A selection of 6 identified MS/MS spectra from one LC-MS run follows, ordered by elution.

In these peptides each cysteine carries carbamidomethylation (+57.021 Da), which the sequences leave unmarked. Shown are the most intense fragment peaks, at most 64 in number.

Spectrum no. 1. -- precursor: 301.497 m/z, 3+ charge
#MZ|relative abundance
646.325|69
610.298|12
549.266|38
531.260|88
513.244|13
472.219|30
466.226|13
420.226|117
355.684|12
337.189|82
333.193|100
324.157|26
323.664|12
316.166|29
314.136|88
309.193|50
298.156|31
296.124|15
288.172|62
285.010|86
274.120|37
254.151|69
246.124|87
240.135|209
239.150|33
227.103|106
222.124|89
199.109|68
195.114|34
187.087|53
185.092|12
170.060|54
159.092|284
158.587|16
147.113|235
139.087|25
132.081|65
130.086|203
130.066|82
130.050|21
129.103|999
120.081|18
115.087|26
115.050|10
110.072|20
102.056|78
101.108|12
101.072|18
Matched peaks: 147.113 y1; 333.193 y2; 420.226 y3; 549.266 y4; 646.325 y5; 323.664 y5^2; 129.103 y1-H2O; 130.086 y1-NH3; 316.166 y2-NH3; 158.587 y2-NH3^2; 531.260 y4-H2O; 239.150 b2-H2O; 240.135 b2-NH3; 337.189 b3-NH3; 466.226 b4-NH3; 101.072 a1; 296.124 int PES-H2O; 314.136 int PES; 101.108 immonium K; 102.056 immonium E; 159.092 immonium W
Best candidate: QKPESWK (prob. 0.99)
Intensity explained: 70% | Bonds covered: 5 of 6 | Observed mass: 901.469 Da | Order not fixed by the main ion series: Q1-K2

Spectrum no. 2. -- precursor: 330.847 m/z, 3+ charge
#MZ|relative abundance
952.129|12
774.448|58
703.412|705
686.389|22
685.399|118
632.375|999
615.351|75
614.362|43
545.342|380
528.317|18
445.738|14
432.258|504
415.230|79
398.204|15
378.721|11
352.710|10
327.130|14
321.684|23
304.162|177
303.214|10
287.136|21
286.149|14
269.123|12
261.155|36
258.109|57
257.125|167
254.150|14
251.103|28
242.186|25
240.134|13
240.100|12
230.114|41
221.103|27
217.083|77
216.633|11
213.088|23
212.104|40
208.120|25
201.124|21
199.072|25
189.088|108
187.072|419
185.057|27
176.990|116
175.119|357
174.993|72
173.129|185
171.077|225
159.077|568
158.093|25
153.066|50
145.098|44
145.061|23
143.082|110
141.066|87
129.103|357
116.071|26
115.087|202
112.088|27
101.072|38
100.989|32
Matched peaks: 175.119 y1; 304.162 y2; 432.258 y3; 216.633 y3^2; 545.342 y4; 632.375 y5; 703.412 y6; 774.448 y7; 217.083 b2; 158.093 y1-NH3; 286.149 y2-H2O; 287.136 y2-NH3; 415.230 y3-NH3; 208.120 y3-NH3^2; 528.317 y4-NH3; 614.362 y5-H2O; 615.351 y5-NH3; 685.399 y6-H2O; 686.389 y6-NH3; 378.721 y7-H2O^2; 199.072 b2-H2O; 189.088 a2; 115.087 int AA-CO; 141.066 int AS-H2O; 143.082 int AA; 159.077 int AS; 173.129 int SL-CO; 187.072 int DA; 201.124 int SL; 212.104 int AAS-H2O; 230.114 int AAS; 242.186 int LK; 258.109 int DAA; 112.088 immonium R-NH3
Best candidate: TDAASLKER (prob. 0.99)
Intensity explained: 80% | Bonds covered: 7 of 8 | Observed mass: 989.519 Da | Order not fixed by the main ion series: T1-D2

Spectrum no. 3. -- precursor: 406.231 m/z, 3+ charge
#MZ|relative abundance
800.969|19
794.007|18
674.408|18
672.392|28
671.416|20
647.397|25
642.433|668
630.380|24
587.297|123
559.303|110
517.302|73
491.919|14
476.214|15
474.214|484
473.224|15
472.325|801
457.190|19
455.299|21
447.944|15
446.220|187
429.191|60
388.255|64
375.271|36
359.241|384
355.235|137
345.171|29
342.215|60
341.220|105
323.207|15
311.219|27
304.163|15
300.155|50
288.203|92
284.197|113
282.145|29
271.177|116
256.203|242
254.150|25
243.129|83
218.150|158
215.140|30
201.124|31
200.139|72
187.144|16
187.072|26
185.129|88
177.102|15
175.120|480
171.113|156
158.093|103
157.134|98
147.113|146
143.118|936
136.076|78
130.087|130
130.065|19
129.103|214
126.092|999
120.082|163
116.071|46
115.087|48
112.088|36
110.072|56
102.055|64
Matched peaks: 147.113 y1; 218.150 y2; 388.255 y4; 517.302 y5; 630.380 y6; 345.171 b3; 474.214 b4; 587.297 b5; 129.103 y1-H2O; 130.087 y1-NH3; 200.139 y2-H2O; 201.124 y2-NH3; 457.190 b4-NH3; 446.220 a4; 559.303 a5; 102.055 immonium E; 112.088 immonium R-NH3
Best candidate: RMGEILEGIAK (prob. 0.90)
Intensity explained: 23% | Bonds covered: 7 of 10 | Observed mass: 1215.671 Da | Order not fixed by the main ion series: R1-G3, G8-I9

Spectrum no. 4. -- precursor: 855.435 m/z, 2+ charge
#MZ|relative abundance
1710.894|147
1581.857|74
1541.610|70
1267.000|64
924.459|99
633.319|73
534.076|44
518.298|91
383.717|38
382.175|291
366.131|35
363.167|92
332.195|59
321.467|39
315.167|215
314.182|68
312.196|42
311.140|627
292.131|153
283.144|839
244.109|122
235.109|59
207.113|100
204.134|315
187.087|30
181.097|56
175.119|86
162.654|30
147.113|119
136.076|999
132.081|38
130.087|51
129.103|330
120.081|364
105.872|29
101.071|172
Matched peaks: 147.113 y1; 204.134 y2; 332.195 y3; 518.298 y5; 633.319 y6; 311.140 b2; 382.175 b3; 129.103 y1-H2O; 130.087 y1-NH3; 314.182 y3-H2O; 315.167 y3-NH3; 283.144 a2; 207.113 int AY-CO; 235.109 int AY; 292.131 int YQ; 363.167 int AYQ; 366.131 int YDS; 101.071 immonium Q; 120.081 immonium F; 136.076 immonium Y
Best candidate: YFAYQLKYDSVQGK (prob. 0.99)
Intensity explained: 83% | Bonds covered: 7 of 13 | Observed mass: 1708.855 Da | Order not fixed by the main ion series: Y1-F2, Y4-Y8, S10-V11

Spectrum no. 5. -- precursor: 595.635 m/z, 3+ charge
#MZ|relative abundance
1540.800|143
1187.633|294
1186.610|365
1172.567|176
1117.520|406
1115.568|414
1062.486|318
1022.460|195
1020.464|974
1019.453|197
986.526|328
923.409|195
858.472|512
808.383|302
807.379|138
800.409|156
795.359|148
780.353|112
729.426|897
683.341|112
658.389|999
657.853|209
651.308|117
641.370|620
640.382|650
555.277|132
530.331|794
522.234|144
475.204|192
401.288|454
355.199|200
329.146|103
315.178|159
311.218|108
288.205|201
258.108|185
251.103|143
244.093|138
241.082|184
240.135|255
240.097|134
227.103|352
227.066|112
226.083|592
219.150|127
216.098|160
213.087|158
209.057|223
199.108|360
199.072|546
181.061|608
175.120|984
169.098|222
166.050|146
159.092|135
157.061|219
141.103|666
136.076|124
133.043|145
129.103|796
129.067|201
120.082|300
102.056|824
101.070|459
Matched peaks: 175.120 y1; 288.205 y2; 401.288 y3; 530.331 y4; 658.389 y5; 729.426 y6; 858.472 y7; 986.526 y8; 1115.568 y9; 1186.610 y10; 657.853 y11^2; 1540.800 y13; 244.093 b2; 640.382 y5-H2O; 641.370 y5-NH3; 226.083 b2-H2O; 227.066 b2-NH3; 651.308 b6-H2O; 780.353 b7-H2O; 102.056 a1; 216.098 a2; 199.108 int PE-CO; 227.103 int PE; 240.097 int EQ-H2O; 258.108 int EQ; 329.146 int AEQ; 355.199 int PEK; 555.277 int PEKAE; 683.341 int PEKAEQ; 101.070 immonium Q
Best candidate: ENPEKAEQEAQELLR picked at isotope +1 (prob. 0.90)
Intensity explained: 56% | Bonds covered: 12 of 14 | Observed mass: 1783.883 Da (M+1 peak) | Order not fixed by the main ion series: E1-N2, P3-E4

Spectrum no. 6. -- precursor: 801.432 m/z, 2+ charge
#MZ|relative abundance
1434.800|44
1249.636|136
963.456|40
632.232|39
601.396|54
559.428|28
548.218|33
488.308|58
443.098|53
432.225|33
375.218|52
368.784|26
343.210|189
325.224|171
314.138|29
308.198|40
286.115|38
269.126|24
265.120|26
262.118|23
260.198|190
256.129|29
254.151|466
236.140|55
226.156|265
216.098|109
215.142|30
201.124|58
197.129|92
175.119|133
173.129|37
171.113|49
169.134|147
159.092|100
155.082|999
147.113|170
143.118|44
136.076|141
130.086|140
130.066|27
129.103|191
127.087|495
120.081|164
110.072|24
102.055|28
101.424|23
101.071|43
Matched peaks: 147.113 y1; 260.198 y2; 488.308 y4; 601.396 y5; 1249.636 y11; 155.082 b2; 254.151 b3; 129.103 y1-H2O; 130.086 y1-NH3; 236.140 b3-H2O; 127.087 a2; 226.156 a3; 169.134 int PV-CO; 173.129 int VT-CO; 197.129 int PV; 201.124 int VT; 262.118 int NF; 286.115 int NGN; 432.225 int GNFI; 120.081 immonium F
Best candidate: GPVVTDNGNFILDIK (prob. 0.99)
Intensity explained: 71% | Bonds covered: 7 of 14 | Observed mass: 1600.849 Da | Order not fixed by the main ion series: G1-P2, T5-F10, L12-D13

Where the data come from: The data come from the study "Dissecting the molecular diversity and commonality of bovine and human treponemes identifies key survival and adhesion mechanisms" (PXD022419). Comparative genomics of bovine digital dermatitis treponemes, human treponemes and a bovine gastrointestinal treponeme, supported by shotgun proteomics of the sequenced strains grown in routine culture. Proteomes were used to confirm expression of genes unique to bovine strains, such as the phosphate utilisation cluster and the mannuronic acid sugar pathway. Recorded for this sample: material: cell pellet. Digest: trypsin. Instrument used: Q Exactive.